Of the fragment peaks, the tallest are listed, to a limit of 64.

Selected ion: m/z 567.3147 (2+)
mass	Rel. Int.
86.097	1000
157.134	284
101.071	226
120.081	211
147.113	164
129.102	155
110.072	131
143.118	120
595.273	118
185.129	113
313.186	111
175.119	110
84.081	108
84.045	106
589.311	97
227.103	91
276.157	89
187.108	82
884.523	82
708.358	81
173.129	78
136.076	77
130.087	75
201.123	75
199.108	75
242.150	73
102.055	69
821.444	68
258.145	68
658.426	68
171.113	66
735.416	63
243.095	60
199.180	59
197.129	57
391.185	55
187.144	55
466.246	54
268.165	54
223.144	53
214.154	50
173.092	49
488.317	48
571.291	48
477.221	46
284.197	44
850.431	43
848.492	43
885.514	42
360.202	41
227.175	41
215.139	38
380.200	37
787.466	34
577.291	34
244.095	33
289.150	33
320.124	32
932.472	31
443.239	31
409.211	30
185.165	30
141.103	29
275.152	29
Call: ALQLLGFDEK
Confidence in the match: almost certain
Mods: none | Molecular formula: C52H84N12O16 | Calculated monoisotopic mass: 1132.6128 Da | Precursor error: +1.8 ppm | Intensity explained: 64% | Backbone bonds with an ion: 7 of 9 | Precursor neutral mass: 1132.615 Da
Annotation: 86.097 (L/I immonium); 157.134 (a2); 101.071 (Q immonium); 120.081 (F immonium); 147.113 (y1); 129.102 (y1-H2O); 143.118 (LG-CO internal); 595.273 (y5); 185.129 (b2); 313.186 (b3); 84.081 (K-NH3 immonium); 84.045 (E-H2O immonium); 276.157 (y2); 708.358 (y6); 130.087 (y1-NH3); 242.150 (LQ internal); 102.055 (E immonium); 821.444 (y7); 258.145 (y2-H2O); 171.113 (LG internal); 199.180 (LL-CO internal); 391.185 (y3); 466.246 (y8-H2O^2); 214.154 (LQ-CO internal); 284.197 (LLG internal); 227.175 (LL internal); 320.124 (GFD internal); 932.472 (y8-NH3)

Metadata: Species listed for the study: Caenorhabditis elegans and Homo sapiens. Enzymatic digestion was performed using trypsin. Mass spectrometer Q Exactive HF, fragmentation HCD.